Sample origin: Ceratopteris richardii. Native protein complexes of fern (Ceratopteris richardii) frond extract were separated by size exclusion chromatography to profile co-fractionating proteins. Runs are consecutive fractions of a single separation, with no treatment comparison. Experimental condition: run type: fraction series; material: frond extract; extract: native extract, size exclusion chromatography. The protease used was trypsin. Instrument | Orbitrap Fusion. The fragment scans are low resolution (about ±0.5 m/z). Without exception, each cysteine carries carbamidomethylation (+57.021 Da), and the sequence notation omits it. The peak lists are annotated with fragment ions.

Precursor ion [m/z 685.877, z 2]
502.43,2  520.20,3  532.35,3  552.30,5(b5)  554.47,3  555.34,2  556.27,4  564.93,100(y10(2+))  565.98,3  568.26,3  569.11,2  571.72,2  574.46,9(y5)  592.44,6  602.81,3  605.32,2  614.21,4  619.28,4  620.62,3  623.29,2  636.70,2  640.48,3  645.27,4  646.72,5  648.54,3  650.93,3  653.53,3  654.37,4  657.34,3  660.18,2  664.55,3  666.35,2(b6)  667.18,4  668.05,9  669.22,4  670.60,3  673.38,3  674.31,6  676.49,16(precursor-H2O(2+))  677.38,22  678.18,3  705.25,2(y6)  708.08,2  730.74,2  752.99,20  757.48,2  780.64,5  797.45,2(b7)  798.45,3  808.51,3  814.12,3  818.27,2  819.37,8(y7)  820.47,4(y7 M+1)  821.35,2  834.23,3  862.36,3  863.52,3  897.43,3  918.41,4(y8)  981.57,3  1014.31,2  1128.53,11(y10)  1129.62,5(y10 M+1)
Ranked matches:
1. LEPLVNMGQITR: good, 90%
Calculated monoisotopic mass: 1369.7388 Da; Matched intensity: 46%; Backbone bonds with an ion: 5 of 11; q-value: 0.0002; Protein's organism: Ceratopteris richardii; Residues the ladder does not order: L1-E2, P3-L4, G8-R12